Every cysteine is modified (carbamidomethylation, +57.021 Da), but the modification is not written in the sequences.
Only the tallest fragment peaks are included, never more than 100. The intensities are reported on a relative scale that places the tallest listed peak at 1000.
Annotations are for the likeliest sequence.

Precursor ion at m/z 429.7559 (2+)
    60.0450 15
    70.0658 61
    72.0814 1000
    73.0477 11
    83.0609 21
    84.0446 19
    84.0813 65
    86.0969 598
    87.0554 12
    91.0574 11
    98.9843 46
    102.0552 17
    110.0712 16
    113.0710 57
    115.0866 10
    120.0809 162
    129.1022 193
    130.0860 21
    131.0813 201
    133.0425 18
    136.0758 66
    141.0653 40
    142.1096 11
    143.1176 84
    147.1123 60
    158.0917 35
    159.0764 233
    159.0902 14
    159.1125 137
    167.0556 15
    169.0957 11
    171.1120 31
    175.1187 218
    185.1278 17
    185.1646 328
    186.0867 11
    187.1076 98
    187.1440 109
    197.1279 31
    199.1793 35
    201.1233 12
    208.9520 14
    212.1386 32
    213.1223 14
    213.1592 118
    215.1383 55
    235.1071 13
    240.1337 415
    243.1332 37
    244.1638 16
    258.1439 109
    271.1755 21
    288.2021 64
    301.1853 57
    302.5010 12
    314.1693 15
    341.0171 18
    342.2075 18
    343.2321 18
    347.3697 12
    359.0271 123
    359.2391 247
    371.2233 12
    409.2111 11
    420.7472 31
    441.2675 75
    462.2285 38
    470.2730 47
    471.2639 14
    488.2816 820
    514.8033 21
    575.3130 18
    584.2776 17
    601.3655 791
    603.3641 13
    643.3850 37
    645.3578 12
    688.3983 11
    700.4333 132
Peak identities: {"Imm-S": 60.0450, "Imm-V": 72.0814, "Imm-E-H2O": 84.0446, "Imm-L/I": 86.0969, "Imm-E": 102.0552, "a2": 131.0813, "b2-H2O": 141.0653, "y1-NH3": 158.0917, "b2": 159.0764, "int. SV-CO": 159.1125, "int. SV-H2O": 169.0957, "y1": 175.1187, "int. AL": 185.1278, "int. VI-CO": 185.1646, "int. SV": 187.1076, "int. VI": 213.1592, "int. IE-CO": 215.1383, "b3-H2O": 240.1337, "int. IE": 243.1332, "b3": 258.1439, "y2-NH3": 271.1755, "y2": 288.2021, "y5++": 301.1853, "int. IEA": 314.1693, "y3": 359.2391, "p-H2O++": 420.7472, "y4-H2O": 470.2730, "y4": 488.2816, "y5": 601.3655, "y6": 700.4333}
Peptide call: ASVIEALR (confidence 99%)
Chemical formula: C37H67N11O12 | Intensity explained: 77% | Bond coverage: 6 of 7 | Organism: Nasonia vitripennis | Measured neutral mass: 857.497 Da | Residues the ladder does not order: A1-S2

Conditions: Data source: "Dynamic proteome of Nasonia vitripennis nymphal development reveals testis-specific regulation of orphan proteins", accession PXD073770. In terms of species, the sample is from Nasonia vitripennis. Protein digestion was performed with trypsin. Data acquired on Q Exactive HF.